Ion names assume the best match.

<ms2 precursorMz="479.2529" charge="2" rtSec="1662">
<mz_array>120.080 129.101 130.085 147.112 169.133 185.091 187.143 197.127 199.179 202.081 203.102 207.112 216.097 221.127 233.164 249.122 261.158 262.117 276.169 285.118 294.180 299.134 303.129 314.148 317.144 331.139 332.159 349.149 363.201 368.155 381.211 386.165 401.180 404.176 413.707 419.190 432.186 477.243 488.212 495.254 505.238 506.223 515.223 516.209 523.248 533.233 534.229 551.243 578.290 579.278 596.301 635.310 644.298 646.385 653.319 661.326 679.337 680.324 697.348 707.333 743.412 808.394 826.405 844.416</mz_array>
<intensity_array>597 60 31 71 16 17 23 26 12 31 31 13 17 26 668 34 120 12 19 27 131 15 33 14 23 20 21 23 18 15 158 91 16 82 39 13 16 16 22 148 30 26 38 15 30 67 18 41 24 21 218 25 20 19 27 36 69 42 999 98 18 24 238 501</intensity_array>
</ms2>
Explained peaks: 120.080 imm F, 129.101 y1-H2O, 130.085 y1-NH3, 147.112 y1, 185.091 int TT-H2O, 202.081 int NS, 203.102 int TT, 216.097 int TN, 221.127 int FT-CO, 233.164 a2, 249.122 int FT, 261.158 b2, 276.169 y2-H2O, 285.118 int TNS-H2O, 294.180 y2, 299.134 int TTN-H2O, 303.129 int TNS, 317.144 int TTN, 331.139 int NSF-H2O, 349.149 int NSF, 363.201 y3-H2O, 381.211 y3, 404.176 int TTNS, 413.707 y7-H2O++, 477.243 y4-H2O, 495.254 y4, 578.290 y5-H2O, 579.278 y5-NH3, 596.301 y5, 679.337 y6-H2O, 680.324 y6-NH3, 697.348 y6, 826.405 y7-H2O, 844.416 y7
Peptide candidates:
  IFTTNSFK: confident
Calculated mass: 956.4967 Da; Precursor mass error: -5.7 ppm; Bond coverage: 7 of 7; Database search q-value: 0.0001; Organism: Flavobacterium johnsoniae; Observed mass: 956.491 Da

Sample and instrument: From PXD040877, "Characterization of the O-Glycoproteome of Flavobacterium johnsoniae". The sample was obtained from Flavobacterium johnsoniae UW101. Proteolysis: trypsin. The mass spectrometer used for acquisition was Orbitrap Fusion Lumos.